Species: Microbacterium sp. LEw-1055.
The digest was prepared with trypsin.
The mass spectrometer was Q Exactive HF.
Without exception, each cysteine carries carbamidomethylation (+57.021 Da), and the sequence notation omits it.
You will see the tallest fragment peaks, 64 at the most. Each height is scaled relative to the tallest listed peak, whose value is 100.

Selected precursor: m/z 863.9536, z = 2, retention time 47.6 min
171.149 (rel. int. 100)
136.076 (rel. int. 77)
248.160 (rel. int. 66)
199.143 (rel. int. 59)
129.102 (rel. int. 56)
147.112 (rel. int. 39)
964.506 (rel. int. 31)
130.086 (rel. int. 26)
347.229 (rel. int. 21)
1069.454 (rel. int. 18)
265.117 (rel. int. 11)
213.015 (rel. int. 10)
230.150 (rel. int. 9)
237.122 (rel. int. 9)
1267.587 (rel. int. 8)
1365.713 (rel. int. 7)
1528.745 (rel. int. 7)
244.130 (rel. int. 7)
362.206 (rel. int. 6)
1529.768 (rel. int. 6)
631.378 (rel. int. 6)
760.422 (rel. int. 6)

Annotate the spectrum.
147.11 y1; 248.16 y2; 347.23 y3; 631.38 y6; 760.42 y7; 964.51 y9; 1365.71 y13; 1528.75 y14; 199.14 b2; 362.21 b3; 1267.59 b12; 129.10 y1-H2O; 130.09 y1-NH3; 230.15 y2-H2O; 171.15 a2; 237.12 internal-YT-CO; 244.13 internal-DK; 265.12 internal-YT; 136.08 imm. Y

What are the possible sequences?
VVYTGDKGFEGNIVTK
Conf.: 99%

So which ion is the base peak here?
m/z 171.149, ion a2, the first 2 residues (VV), charge 1+, minus CO.

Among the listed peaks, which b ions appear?
b2, b3 and b12.